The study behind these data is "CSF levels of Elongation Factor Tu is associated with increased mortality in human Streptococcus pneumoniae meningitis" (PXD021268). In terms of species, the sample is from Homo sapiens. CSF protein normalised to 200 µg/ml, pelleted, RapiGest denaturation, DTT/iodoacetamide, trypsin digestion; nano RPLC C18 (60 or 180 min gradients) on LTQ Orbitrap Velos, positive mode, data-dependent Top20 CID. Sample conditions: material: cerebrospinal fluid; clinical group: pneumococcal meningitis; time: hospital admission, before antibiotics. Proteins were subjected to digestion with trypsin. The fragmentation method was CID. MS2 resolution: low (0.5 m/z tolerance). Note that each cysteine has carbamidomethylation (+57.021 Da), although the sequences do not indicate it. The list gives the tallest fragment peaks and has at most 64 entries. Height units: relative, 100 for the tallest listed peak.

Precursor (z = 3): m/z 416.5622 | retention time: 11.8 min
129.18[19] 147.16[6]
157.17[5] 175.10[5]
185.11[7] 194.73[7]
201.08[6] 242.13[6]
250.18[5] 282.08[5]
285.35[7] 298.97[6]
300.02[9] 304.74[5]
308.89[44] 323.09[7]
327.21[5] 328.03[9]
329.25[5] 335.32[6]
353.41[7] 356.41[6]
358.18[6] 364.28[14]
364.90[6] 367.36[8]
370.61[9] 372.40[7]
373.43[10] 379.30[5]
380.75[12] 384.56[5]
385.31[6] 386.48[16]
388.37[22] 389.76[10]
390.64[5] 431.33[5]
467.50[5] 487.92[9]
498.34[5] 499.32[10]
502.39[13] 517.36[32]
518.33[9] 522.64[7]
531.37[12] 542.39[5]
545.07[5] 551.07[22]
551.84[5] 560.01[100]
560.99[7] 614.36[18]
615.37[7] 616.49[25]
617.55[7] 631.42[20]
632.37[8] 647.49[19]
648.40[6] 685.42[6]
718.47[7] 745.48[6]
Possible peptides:
* KEM[Oxidation]LIEVIEK (prob. 40%)
* QLNYIQVELK (prob. 25%)
* anything else (prob. 35%)
Peak annotations under the best match: 129.18: y1-H2O, 147.16: y1, 308.89: y5(2+), 380.75: b6(2+), 560.01: y9(2+), 631.42: b5, 632.37: b5 iso1